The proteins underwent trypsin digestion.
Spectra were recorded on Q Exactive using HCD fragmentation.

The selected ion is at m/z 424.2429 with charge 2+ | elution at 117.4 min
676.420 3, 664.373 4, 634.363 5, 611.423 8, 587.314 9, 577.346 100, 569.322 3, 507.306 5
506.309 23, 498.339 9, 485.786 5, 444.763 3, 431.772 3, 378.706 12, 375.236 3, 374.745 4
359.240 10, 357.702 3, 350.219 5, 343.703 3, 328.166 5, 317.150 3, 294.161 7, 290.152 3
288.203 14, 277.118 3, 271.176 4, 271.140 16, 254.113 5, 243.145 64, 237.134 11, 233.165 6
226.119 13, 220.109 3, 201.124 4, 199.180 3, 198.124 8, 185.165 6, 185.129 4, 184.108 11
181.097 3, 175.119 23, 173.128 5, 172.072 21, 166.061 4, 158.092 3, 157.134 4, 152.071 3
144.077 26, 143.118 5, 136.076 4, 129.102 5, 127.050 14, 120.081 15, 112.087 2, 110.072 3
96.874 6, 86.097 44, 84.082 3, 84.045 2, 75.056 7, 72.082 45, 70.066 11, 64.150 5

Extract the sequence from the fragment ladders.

Given a precursor m/z of 424.2429 and a charge of 2+, the neutral mass equals 846.471 Da.

y fragments, read from the C-terminus, starting with one water and one proton (19.018):
y1 175.119: +156.101 = R
y2 288.203: +113.084 = L/I
y3 359.240: +71.037 = A
y4 506.309: +147.069 = F
y5 577.346: +71.037 = A
y6 676.420: +99.074 = V
Subtract the last y ion from the whole peptide (MH+): 171.06 = N with the terminal +57.02

Beginning at a proton (1.007), read the b ions from the N-terminus:
b1 172.072: +171.065 = N with the terminal +57.02
b2 271.140: +99.068 = V

Peptide: (cam)-NVAFALR | calculated mass: 846.471 Da. The steps do not tell L from I, so the letters chosen there are not shown by the ladders.

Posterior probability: 0.85
Fragment assignments: 175.119 (y1), 288.203 (y2), 359.240 (y3), 506.309 (y4), 577.346 (y5), 676.420 (y6), 172.072 (b1), 271.140 (b2), 158.092 (y1-NH3), 271.176 (y2-NH3), 254.113 (b2-NH3), 144.077 (a1), 243.145 (a2), 157.134 (internal-AL-CO), 185.129 (internal-AL), 290.152 (internal-AFA), 72.082 (imm V), 86.097 (imm L/I), 112.087 (imm R-NH3), 120.081 (imm F)